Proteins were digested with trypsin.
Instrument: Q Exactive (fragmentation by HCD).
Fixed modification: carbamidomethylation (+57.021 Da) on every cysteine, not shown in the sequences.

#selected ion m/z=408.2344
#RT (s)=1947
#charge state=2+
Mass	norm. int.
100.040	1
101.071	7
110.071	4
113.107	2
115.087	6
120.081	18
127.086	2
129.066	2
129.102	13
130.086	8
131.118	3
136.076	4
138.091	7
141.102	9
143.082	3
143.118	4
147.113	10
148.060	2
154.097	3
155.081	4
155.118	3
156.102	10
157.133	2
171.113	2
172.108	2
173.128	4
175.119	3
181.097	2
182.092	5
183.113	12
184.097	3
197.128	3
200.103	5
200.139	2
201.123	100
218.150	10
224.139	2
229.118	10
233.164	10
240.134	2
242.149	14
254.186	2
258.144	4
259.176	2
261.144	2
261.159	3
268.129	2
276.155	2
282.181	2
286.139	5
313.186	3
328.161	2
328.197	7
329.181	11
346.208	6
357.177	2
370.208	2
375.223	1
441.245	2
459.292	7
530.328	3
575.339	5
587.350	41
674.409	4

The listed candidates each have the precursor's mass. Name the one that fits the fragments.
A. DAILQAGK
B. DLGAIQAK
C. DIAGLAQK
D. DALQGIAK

It is B, DLGAIQAK. Totals of matched b and y ions: 1 for A, 9 for B, 6 for C and 2 for D.

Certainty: 99%
Ions assigned:
  147.113 y1
  218.150 y2
  346.208 y3
  459.292 y4
  530.328 y5
  587.350 y6
  229.118 b2
  286.139 b3
  357.177 b4
  129.102 y1-H2O
  130.086 y1-NH3
  200.139 y2-H2O
  328.197 y3-H2O
  329.181 y3-NH3
  268.129 b3-H2O
  201.123 a2
  258.144 a3
  129.066 internal-GA
  143.118 internal-LG-CO
  171.113 internal-LG
  172.108 internal-QA-CO
  200.103 internal-QA
  242.149 internal-IQ
  313.186 internal-AIQ
  370.208 internal-GAIQ
  101.071 Imm-Q